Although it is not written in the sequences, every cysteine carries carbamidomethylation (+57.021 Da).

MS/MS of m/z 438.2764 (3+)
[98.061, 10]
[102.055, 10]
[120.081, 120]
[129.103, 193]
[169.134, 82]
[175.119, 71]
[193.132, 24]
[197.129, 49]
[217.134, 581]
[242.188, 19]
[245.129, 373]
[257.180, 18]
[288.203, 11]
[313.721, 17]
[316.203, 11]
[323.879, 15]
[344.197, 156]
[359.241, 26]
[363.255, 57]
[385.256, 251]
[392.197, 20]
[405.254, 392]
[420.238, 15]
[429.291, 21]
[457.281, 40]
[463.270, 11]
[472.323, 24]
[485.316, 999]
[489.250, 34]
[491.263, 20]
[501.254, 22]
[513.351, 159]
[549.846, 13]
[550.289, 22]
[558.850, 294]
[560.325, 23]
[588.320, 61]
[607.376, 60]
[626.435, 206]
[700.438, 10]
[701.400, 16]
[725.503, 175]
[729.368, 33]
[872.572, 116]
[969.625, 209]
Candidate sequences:
  VPFPFVIKPLR [secure]
Modified residues: none
Formula: C67H105N15O12
Monoisotopic mass: 1311.8067 Da
Bond coverage: 10 of 10
From protein: ATP-grasp domain-containing protein (GPY51_01200, A0A6L9JID4)
Precursor neutral mass: 1311.807 Da
Order not fixed by the main ion series: none
Assignments: 120.08 is imm(F), 169.13 is a2, 175.12 is y1, 193.13 is y3 2+, 197.13 is b2, 217.13 is int(PF-CO), 242.19 is int(IK), 245.13 is int(PF), 257.18 is y4 2+, 288.20 is y2, 313.72 is y5 2+, 316.20 is a3, 323.88 is y8 3+, 344.20 is b3, 363.26 is y6 2+, 385.26 is y3, 392.20 is int(FPF), 405.25 is y10 3+, 457.28 is int(PFVI), 485.32 is y8 2+, 489.25 is int(PFPF), 491.26 is int(FPFV), 513.35 is y4, 558.85 is y9 2+, 560.33 is a5, 588.32 is b5, 607.38 is y10 2+, 626.44 is y5, 701.40 is int(PFPFVI), 725.50 is y6, 872.57 is y7, 969.63 is y8
Another precursor seems to contribute: RTGWLDIIAIR (3+), giving 359.24 is y3, 472.32 is y4, 501.25 is b4, 700.44 is y6, 729.37 is b6

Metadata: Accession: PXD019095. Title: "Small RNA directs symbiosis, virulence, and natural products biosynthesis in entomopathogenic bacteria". Material from Photorhabdus laumondii was analysed. Digestion was done with trypsin. Instrument = Q Exactive.